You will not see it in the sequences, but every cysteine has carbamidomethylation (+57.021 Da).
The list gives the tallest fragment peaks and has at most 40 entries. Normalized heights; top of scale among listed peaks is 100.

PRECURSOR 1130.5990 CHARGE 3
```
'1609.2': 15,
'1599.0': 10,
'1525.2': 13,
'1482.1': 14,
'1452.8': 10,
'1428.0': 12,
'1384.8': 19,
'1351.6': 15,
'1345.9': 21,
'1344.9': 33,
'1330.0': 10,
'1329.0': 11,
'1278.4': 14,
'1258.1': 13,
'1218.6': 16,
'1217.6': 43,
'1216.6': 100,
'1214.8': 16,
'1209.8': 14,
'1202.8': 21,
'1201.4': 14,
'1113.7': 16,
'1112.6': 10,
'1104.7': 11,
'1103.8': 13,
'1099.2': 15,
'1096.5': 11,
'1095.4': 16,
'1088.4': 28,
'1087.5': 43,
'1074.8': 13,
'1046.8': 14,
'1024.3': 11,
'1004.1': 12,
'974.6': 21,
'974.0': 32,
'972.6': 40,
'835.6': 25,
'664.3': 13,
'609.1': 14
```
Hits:
* M[Oxidation]LPQPYLLDPSITLGQYVQPQGVTVVDFVR, probability 0.90
Modifications: oxidation on M1
Formula: C156H245N37O45S
Matched intensity: 57%
Bond coverage: 11 of 29
Taxon: Mus musculus
Neutral mass: 3388.775 Da
Order not shown by the fragments: M1-Q4, P5-L8, D9-P10, S11-I12, T13-L14, G15-Y17, P20-V23, D27-R30
Labelled peaks: y11++ 609.1, y7 835.6, b8 972.6, b17++ 974.0, b9 or b19++ 1087.5, y20++ 1103.8, y22++ 1209.8, y11 1216.6, y11 M+1 1217.6, b23++ 1278.4, b24++ 1329.0, y12 1344.9, y12 M+1 1345.9, b12 1384.8, b26++ 1428.0, y26++ 1452.8, b14 1599.0

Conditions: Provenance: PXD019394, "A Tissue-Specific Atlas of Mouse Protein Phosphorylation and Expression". Species sampled: Mus musculus. Recorded for this sample: run type: fraction series; material: brain; extract: whole proteome, in-gel tryptic digest; fraction: 10. Enzyme: trypsin. Fragment spectra were generated by CID and measured on LTQ Orbitrap. MS2 resolution: low (0.5 m/z tolerance).